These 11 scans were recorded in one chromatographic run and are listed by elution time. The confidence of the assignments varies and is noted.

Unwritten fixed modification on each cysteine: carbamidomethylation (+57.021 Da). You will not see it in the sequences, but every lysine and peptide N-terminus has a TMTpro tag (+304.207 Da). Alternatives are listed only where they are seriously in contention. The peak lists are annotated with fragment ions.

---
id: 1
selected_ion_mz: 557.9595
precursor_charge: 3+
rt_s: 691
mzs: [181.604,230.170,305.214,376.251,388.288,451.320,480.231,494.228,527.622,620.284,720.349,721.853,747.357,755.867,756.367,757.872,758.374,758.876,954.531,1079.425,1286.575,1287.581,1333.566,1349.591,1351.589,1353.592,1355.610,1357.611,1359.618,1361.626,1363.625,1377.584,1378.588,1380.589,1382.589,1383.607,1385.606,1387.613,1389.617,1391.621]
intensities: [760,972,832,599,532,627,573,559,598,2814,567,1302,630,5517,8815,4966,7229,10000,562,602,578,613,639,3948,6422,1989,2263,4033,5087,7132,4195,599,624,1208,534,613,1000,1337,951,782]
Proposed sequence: unassigned
Precursor neutral mass: 1670.857 Da

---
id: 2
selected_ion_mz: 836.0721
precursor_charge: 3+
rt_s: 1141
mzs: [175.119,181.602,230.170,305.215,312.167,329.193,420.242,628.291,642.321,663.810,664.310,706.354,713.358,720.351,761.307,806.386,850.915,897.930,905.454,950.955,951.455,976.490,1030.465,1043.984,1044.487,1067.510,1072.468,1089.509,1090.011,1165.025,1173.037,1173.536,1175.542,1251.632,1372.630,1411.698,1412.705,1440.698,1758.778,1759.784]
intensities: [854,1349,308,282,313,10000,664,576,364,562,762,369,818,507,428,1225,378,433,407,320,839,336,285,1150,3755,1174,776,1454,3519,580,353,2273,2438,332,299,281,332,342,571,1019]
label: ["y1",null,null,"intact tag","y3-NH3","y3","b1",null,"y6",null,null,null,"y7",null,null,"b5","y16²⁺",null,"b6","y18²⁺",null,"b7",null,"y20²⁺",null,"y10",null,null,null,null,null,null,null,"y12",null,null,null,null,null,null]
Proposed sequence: DGEAEVAQEAIPQEAPTDGPR plus a sodium ion in place of a proton (+21.982 Da), site not determined
Match probability: 90%
Precursor neutral mass: 2505.194 Da

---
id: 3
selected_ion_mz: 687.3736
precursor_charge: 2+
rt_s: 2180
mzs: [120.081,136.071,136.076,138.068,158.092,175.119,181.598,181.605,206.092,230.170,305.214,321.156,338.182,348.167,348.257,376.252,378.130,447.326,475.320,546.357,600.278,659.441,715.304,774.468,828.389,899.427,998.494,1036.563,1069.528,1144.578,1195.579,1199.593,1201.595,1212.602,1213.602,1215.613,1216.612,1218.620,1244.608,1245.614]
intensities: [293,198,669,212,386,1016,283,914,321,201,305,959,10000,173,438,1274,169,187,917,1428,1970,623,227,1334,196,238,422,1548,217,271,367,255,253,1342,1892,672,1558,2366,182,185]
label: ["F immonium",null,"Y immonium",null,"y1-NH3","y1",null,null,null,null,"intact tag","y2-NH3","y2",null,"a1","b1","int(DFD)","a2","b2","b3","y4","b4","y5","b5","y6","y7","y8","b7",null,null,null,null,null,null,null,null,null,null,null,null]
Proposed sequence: AVALDFDYR
Match probability: 99%
PTMs: only the fixed ones; Bond coverage: 7 of 8; Precursor neutral mass: 1372.733 Da; Order taken from the database: F6-D7

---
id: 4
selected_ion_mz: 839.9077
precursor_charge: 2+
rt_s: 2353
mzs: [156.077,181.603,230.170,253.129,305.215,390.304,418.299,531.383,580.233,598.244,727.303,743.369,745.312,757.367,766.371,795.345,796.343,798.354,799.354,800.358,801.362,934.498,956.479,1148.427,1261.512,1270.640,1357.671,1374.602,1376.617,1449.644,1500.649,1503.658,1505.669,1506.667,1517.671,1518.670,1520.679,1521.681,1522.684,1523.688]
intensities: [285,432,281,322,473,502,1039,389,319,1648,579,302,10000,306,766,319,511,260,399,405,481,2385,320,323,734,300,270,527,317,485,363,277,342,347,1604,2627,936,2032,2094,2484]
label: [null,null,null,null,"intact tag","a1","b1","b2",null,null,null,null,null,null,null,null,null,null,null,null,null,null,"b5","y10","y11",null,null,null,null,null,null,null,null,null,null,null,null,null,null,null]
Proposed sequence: LLQCDPSSASQF and a sodium ion in place of a proton (+21.982 Da), position not fixed by the fragments
Match probability: 40%
Other contenders: something else (confidence 60%)
Precursor neutral mass: 1677.801 Da

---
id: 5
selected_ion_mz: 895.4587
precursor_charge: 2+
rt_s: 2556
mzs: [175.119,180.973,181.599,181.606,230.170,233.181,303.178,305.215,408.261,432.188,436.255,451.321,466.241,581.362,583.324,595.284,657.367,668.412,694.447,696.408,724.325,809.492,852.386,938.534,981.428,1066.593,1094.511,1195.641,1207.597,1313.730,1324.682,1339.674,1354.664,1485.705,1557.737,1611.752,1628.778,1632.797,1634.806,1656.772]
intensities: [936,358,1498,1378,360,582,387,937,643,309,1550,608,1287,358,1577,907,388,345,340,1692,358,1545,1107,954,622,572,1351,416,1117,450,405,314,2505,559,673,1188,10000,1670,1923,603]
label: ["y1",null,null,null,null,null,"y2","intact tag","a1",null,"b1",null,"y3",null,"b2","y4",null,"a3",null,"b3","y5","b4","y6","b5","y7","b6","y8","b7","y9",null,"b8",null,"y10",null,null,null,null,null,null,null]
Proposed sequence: MFILEQEEYQR
Match probability: 99%
PTMs: only the fixed ones; Bond coverage: 10 of 10; Precursor neutral mass: 1788.903 Da; Order taken from the database: none

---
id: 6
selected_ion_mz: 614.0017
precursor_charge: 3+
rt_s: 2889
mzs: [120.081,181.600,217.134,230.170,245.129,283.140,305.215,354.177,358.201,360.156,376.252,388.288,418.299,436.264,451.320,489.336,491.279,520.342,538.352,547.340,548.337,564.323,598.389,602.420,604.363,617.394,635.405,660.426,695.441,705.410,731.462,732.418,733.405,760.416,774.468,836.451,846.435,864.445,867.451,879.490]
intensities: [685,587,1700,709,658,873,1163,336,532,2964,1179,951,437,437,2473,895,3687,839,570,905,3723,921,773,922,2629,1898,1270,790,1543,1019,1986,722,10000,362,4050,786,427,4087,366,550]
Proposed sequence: not identified
Precursor neutral mass: 1838.983 Da

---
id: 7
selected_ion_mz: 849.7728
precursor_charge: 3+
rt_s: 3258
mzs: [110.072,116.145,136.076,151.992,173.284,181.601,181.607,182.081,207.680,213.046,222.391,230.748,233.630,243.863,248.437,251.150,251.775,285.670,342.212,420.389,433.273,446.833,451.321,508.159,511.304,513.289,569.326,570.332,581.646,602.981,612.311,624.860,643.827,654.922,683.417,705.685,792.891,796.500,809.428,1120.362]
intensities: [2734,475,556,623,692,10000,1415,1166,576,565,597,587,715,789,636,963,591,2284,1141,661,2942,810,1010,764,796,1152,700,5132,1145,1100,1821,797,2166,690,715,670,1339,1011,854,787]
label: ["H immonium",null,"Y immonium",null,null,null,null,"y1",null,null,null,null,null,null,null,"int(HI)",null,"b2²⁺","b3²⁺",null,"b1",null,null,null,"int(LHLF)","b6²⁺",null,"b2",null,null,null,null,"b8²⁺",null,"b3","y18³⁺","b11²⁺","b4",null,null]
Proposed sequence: QHILNDM[Oxidation]NPSNLHLFISAY
Match probability: 90%
PTMs: oxidation on M7; Bond coverage: 8 of 18; Precursor neutral mass: 2546.297 Da; Order taken from the database: N5-D6, M7-N8, P9-N11, L12-A18

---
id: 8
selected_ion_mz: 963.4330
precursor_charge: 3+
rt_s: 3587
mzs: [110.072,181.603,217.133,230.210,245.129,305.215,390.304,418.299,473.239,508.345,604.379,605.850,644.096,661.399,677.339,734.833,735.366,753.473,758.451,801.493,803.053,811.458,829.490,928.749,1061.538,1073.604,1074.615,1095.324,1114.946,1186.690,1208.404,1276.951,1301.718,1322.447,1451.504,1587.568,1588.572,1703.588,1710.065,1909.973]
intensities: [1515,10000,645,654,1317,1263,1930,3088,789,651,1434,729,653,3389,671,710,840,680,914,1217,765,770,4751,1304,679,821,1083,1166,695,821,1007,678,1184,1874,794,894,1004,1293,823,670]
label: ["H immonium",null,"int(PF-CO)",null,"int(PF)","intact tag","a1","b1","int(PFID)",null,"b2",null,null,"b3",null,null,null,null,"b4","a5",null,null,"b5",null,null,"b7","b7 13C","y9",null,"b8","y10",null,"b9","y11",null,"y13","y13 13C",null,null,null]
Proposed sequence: IWGPAPFIDHQNIEEECSSMDS and a sodium ion in place of a proton (+21.982 Da), position not fixed by the fragments
Match probability: 90%
Precursor neutral mass: 2887.277 Da

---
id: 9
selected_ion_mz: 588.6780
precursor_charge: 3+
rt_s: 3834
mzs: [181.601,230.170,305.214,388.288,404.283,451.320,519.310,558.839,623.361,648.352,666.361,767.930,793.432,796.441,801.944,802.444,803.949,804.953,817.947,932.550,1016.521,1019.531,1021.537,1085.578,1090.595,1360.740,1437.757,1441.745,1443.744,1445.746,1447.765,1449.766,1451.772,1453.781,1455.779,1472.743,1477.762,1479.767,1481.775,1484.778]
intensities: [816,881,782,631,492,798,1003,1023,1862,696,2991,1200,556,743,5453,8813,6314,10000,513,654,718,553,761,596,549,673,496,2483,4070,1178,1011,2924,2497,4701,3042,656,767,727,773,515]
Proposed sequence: unknown
Precursor neutral mass: 1763.012 Da

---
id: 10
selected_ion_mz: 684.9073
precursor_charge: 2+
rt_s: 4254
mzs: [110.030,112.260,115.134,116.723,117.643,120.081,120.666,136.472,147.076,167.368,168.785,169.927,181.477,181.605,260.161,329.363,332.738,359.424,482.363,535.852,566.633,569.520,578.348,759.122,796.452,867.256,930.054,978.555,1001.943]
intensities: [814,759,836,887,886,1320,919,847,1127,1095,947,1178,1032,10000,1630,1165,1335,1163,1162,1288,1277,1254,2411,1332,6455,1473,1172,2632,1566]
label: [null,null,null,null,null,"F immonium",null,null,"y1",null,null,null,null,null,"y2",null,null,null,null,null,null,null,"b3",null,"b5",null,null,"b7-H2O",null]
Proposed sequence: TATFAISILQ
Match probability: 70%
Other contenders: something else (confidence 30%)
Precursor neutral mass: 1367.800 Da

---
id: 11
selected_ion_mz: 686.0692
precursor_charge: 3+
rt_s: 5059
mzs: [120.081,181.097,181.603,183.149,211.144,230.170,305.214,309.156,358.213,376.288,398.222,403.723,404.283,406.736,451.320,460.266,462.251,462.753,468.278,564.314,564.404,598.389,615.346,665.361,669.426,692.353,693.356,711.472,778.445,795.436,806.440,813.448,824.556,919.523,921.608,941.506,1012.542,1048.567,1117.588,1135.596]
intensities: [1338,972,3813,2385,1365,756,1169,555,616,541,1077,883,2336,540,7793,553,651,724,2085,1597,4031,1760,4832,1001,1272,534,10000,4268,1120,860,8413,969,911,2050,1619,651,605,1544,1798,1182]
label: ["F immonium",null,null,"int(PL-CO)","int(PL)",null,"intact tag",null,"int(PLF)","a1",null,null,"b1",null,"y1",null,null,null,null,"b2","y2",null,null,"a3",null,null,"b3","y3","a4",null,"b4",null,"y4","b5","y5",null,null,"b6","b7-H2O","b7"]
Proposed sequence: VCEIIESPLFLK
Match probability: 90%
PTMs: only the fixed ones; Bond coverage: 11 of 11; Precursor neutral mass: 2055.186 Da; Order taken from the database: none

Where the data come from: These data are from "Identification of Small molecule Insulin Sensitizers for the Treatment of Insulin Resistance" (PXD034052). Material from Mus musculus was analysed. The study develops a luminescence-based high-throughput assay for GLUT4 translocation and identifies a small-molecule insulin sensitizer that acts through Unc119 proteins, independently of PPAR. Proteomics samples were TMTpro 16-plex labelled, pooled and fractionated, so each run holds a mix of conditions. Reduction, alkylation, SP3 cleanup, trypsin/Lys-C digestion, TMTpro-16plex labelling, pooling, basic pH reverse-phase fractionation (24 fractions, 12 analysed), stage-tip desalting, LC-MS/MS on Orbitrap Eclipse. Sample conditions: multiplex: pooled TMTpro-16plex channels of mixed experimental conditions. Digested with trypsin. Recorded with HCD fragmentation (instrument: Orbitrap Eclipse).